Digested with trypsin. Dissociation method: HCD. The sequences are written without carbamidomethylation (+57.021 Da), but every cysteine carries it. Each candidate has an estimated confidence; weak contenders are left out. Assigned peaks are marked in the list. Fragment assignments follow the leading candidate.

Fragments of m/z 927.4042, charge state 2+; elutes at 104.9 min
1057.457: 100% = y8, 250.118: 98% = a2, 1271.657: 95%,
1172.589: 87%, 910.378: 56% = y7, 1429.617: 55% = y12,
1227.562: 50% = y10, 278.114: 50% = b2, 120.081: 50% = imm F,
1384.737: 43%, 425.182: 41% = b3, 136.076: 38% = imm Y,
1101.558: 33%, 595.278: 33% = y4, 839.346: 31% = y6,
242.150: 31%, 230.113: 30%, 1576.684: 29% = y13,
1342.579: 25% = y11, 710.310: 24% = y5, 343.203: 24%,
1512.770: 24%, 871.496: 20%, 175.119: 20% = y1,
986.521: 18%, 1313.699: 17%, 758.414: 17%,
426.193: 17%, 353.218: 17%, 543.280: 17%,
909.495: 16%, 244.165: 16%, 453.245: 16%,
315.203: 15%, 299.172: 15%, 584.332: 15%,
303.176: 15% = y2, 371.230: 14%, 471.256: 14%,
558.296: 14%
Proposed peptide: NYFSDGLFAEDEYQR, 99%
Modified residues: none
Matched intensity: 53%
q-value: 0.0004
Order not fixed by the main ion series: N1-Y2, G6-L7, E12-Y13